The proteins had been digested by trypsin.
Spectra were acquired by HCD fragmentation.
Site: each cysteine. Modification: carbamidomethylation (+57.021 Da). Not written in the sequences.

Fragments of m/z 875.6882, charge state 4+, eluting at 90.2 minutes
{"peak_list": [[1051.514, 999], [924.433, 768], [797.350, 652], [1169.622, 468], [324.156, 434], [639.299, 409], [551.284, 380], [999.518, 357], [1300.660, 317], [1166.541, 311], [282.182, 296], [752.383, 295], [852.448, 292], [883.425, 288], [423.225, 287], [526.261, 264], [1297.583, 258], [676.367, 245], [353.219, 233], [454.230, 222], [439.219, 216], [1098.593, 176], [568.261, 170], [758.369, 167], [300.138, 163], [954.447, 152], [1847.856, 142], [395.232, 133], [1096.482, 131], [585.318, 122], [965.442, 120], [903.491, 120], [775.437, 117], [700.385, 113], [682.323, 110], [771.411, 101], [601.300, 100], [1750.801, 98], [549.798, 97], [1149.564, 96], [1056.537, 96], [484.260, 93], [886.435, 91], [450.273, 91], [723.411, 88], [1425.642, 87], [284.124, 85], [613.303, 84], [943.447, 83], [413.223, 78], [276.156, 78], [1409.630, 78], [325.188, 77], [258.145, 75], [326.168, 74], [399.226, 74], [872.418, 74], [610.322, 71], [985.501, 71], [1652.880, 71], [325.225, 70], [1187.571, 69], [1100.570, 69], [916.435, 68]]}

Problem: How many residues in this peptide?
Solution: Residue count: 32.

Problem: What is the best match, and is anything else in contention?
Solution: LLGDPNLEFVAMPALAPPEVQMDPAMIAEYEK
Assignment confidence: 99%
Other possibilities: nothing close

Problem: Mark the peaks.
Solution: 258.145 -> y2-H2O; 276.156 -> y2; 282.182 -> int. PAL; 284.124 -> int. DPA; 300.138 -> int. AMP; 324.156 -> int. PPE; 325.188 -> int. PNL; 353.219 -> int. PALA; 399.226 -> b4; 413.223 -> int. MPAL; 423.225 -> int. PPEV; 439.219 -> y3; 450.273 -> int. PALAP; 454.230 -> int. PNLE; 484.260 -> int. PAMIA; 526.261 -> y9 2+; 551.284 -> int. PPEVQ; 568.261 -> y4; 601.300 -> int. PNLEF; 610.322 -> b6; 613.303 -> int. PAMIAE; 639.299 -> y5; 682.323 -> int. PPEVQM; 723.411 -> b7; 752.383 -> y6; 852.448 -> b8; 883.425 -> y7; 924.433 -> y16 2+; 999.518 -> b9; 1051.514 -> y9; 1098.593 -> b10; 1166.541 -> y10; 1169.622 -> b11; 1297.583 -> y11; 1300.660 -> b12; 1425.642 -> y12; 1652.880 -> b16; 1750.801 -> y15; 1847.856 -> y16

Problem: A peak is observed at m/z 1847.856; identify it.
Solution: What appears at m/z 1847.856 is y16, namely the last 16 residues (PPEVQMDPAMIAEYEK), charge 1+.

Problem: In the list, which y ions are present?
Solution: y2, y3, y4, y5, y6, y7, y9, y10, y11, y12, y15 and y16.

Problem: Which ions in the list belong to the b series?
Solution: b4, b6, b7, b8, b9, b10, b11, b12 and b16.

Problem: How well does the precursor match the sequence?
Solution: Error +3.2 ppm vs. calculated m/z 875.6854.